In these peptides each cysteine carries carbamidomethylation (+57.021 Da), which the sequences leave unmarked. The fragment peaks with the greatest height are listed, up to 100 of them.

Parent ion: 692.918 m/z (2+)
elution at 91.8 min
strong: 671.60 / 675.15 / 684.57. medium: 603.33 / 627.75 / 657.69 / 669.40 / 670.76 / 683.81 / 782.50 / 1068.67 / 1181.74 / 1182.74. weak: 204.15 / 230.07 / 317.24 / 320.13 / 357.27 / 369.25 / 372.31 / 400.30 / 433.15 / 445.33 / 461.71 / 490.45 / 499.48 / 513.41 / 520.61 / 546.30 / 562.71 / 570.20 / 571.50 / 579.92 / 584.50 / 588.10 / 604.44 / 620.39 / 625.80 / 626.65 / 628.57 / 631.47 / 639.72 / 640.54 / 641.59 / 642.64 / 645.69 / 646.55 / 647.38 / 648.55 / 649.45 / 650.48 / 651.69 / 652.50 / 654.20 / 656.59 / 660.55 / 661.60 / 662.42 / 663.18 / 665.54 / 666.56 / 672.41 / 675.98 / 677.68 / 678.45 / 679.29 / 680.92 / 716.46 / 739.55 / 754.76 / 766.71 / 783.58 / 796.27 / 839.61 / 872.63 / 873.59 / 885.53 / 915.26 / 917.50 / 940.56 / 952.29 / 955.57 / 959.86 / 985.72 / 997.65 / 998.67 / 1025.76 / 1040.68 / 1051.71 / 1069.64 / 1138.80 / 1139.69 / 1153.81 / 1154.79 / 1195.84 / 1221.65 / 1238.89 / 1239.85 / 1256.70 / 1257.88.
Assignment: [Carbamyl]-SLRIGVIGTGAIGK
Probability: 0.85
Chemical formula: C60H109N19O18 | Monoisotopic mass: 1383.8198 Da | Intensity explained: 37% | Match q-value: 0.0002 | Observed mass: 1383.821 Da | Residues the ladder does not order: L2-R3, G5-V6
Peak identities: [(204.15, "y2"), (317.24, "y3"), (372.31, "a3"), (400.30, "b3"), (445.33, "y5"), (490.45, "b10-18(2+)"), (513.41, "b4"), (546.30, "y6"), (603.33, "y7"), (604.44, "y7 isotope"), (627.75, "y13(2+)"), (669.40, "b6"), (683.81, "precursor-18(2+)"), (716.46, "y8"), (782.50, "b7"), (783.58, "b7 isotope"), (839.61, "b8"), (872.63, "y10"), (873.59, "y10 isotope"), (940.56, "b9"), (985.72, "y11"), (997.65, "b10"), (998.67, "b10 isotope"), (1040.68, "a11"), (1068.67, "b11"), (1069.64, "b11 isotope"), (1181.74, "b12"), (1182.74, "b12 isotope"), (1221.65, "b13-17"), (1238.89, "b13"), (1239.85, "b13 isotope")]

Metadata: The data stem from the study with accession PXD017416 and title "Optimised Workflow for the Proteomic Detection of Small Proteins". Sample organism: Bacillus subtilis subsp. subtilis str. 168. Proteolysis was carried out with trypsin. Precursor fragmentation: CID. Fragment m/z values are accurate only to about 0.5.